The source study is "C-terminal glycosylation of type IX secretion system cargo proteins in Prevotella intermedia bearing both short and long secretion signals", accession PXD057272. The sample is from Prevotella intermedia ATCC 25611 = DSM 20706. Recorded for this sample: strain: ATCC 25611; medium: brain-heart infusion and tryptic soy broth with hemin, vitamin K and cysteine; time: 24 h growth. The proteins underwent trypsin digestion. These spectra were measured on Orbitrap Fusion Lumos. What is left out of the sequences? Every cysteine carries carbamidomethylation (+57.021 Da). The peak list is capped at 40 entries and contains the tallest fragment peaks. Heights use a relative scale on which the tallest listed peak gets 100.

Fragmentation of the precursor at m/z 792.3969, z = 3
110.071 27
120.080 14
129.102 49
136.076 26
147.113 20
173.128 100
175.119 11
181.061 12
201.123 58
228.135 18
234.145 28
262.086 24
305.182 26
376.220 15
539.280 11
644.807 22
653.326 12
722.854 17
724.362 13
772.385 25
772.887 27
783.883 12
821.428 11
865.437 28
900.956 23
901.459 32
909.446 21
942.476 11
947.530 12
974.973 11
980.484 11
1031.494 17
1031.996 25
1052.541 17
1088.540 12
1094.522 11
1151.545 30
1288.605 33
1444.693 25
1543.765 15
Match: SIINM[Oxidation]ASVVGVHGNAGQANYAASK - 0.99
Modifications: oxidation on M5; Formula: C100H163N31O34S; Backbone bonds with an ion: 18 of 23; Observed mass: 2374.169 Da; Termini: one end was not made by the enzyme; Stretches of unproven order: S1-I2, N4-M5, S7-V8, G10-V11, G16-Q17
Interpreted peaks: 110.071: imm. H, 129.102: y1-H2O, 136.076: imm. Y, 147.113: y1, 173.128: a2, 201.123: b2, 228.135: internal-IN, 234.145: y2, 262.086: internal-NM[Oxidation], 305.182: y3, 376.220: y4, 539.280: y5, 644.807: y13^2, 653.326: y6, 722.854: y15^2, 724.362: y7, 772.385: y16^2, 772.887: y16^2+i, 865.437: y18^2, 900.956: y19^2, 901.459: y19^2+i, 909.446: y9, 980.484: y10, 1031.494: y21^2, 1031.996: y21^2+i, 1094.522: y11, 1151.545: y12, 1288.605: y13, 1444.693: y15, 1543.765: y16